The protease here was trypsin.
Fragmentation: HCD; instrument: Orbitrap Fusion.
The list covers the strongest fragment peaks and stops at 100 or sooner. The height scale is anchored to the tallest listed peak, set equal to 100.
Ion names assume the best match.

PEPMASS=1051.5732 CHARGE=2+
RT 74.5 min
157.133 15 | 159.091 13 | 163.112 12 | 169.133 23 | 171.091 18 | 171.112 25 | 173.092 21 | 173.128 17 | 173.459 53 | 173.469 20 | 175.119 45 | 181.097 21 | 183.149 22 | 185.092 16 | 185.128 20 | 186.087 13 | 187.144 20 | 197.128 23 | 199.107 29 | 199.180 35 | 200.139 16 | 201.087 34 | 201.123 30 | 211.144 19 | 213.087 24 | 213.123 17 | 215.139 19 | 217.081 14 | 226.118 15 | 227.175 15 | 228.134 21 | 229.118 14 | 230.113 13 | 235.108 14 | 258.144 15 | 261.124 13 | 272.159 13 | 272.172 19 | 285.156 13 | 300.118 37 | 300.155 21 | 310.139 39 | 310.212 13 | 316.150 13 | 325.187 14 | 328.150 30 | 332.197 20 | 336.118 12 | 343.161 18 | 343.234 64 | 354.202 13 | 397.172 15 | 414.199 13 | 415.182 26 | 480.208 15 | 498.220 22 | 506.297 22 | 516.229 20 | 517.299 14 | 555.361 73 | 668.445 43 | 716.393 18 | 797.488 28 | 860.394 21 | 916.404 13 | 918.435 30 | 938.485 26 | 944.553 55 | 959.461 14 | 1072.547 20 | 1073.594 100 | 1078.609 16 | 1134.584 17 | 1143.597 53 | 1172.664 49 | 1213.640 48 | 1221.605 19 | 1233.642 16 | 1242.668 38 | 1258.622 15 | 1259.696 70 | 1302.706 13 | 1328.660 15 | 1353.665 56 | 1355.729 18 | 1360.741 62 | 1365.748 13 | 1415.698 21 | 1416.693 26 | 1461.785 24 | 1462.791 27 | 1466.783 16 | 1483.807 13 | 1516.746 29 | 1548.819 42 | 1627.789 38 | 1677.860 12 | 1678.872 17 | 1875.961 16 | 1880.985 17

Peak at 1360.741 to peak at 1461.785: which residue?
The two peaks differ by 101.044; this matches threonine (T), residue mass 101.048.

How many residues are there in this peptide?
Residues: 19.

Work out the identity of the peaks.
mz,ion
175.119,y1 +R
555.361,y5
668.445,y6 +L
797.488,y7 +E
944.553,y8 +F
1073.594,y9 +E
1172.664,y10 +V
1259.696,y11 +S
1360.741,y12 +T
1461.785,y13 +T
1548.819,y14 +S
1677.860,y15 +E
1875.961,y17 +PT
938.485,y17^2
227.175,b2 +LI
1242.668,y11-NH3
1416.693,b13-H2O
199.180,a2
310.139,int. PTE-H2O
310.212,int. LPV
316.150,int. SVE
328.150,int. PTE
415.182,int. PTES
516.229,int. PTEST
1462.791,y13 isotope
1678.872,y15 isotope

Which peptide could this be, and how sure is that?
LIPTESTTSVEFELPVLAR 99%

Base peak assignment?
m/z 1073.594 is y9: the last 9 residues (EFELPVLAR), charge 1+.

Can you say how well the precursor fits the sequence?
theoretical_mz=1051.5726; error=+0.6 ppm.